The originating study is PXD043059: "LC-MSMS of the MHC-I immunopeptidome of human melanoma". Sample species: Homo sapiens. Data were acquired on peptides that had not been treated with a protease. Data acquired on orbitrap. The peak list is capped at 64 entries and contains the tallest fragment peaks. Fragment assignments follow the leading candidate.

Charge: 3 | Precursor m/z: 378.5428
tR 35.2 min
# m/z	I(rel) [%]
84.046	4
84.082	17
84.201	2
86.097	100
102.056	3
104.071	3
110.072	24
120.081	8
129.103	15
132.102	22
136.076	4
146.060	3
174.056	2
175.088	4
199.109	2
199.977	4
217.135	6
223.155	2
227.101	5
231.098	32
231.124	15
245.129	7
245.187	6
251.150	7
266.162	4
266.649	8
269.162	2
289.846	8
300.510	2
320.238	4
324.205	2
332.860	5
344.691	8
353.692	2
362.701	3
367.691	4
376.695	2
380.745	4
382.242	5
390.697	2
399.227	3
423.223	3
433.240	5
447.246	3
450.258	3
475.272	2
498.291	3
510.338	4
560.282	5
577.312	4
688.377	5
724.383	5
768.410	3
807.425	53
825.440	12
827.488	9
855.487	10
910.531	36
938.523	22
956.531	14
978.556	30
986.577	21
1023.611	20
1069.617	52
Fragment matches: immonium E-H2O at 84.046 | immonium K-NH3 at 84.082 | immonium L/I at 86.097 | immonium E at 102.056 | immonium H at 110.072 | y(1)+ at 132.102 | y(2)+ at 245.187 | y(5)++ at 324.205 | b(6)-H2O++ at 367.691 | b(6)++ at 376.695 | y(6)++ at 380.745 | y(3)+ at 382.242 | b(4)-CH4SO+ at 423.223 | y(4)+ at 510.338 | b(5)-CH4SO+ at 560.282 | b(6)-CH4SO+ at 688.377 | b(7)-CH4SO+ at 825.440 | b(8)-CH4SO+ at 938.523 | y(8)+ at 986.577
Candidate peptides:
- M(ox)PELHKHIL 0.99
Molecular formula: C51H84N14O13S | Precursor mass error: +0.2 ppm | Observed mass: 1132.607 Da | Order not shown by the fragments: P2-E3